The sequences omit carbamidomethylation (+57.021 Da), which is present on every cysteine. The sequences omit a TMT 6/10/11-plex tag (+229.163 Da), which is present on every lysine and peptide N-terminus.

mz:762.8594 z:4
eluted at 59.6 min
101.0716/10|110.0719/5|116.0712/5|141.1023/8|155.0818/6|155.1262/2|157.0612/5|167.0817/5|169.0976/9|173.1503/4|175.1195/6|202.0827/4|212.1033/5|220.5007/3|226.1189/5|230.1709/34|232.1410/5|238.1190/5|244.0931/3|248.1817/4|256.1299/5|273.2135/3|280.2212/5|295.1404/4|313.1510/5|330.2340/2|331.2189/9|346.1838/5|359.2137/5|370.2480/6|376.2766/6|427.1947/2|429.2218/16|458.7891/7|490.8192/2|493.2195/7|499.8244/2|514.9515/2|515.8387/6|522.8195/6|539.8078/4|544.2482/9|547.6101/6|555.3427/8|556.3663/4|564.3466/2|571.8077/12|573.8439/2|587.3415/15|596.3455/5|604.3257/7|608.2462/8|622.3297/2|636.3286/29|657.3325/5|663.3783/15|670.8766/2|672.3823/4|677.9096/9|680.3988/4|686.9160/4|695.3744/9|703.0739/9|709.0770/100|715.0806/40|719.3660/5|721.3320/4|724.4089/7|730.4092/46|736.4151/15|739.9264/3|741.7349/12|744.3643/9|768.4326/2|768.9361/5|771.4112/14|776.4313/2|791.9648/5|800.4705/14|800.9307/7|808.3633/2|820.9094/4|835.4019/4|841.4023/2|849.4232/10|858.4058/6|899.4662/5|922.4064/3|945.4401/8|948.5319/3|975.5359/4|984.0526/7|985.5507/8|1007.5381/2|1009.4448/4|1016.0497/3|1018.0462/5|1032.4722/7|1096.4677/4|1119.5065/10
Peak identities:
175.12,y1
232.14,y2
346.18,y3
493.22,y4
608.25,y5
721.33,y6
808.36,y7
922.41,y8
1009.44,y9
1096.47,y10
571.81,b5^2+
636.33,b6^2+
820.91,b10^2+
849.42,b11^2+
429.22,y4-CH4SO
544.25,y5-CH4SO
657.33,y6-CH4SO
744.36,y7-CH4SO
858.41,y8-CH4SO
945.44,y9-CH4SO
1032.47,y10-CH4SO
1119.51,y11-CH4SO
458.79,b4-H3PO4^2+
522.82,b5-H3PO4^2+
587.34,b6-H3PO4^2+
719.37,b8-H2O^2+
101.07,immonium Q
230.17,tag ion
Interpretation: KM(ox)S(ph)LQEPSQGGPASSSNSLDM(ox)NGR
Estimated confidence: high
Molecular formula: C114[13C]8H205N34[15N]2O48PS2; Explained intensity: 31%; Backbone bonds with an ion: 14 of 23; Source protein: Calcium/calmodulin-dependent protein kinase kinase 2 (Camkk2, Q8C078); Taxon: Mus musculus; Observed mass: 3047.408 Da

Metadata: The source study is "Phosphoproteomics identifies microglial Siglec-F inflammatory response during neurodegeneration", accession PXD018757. Organism(s): Mus musculus. Recorded for this sample: method: TMT labelled, phosphopeptide enrichment, LC-MS/MS. The sample was digested using trypsin. Spectra were acquired by HCD fragmentation.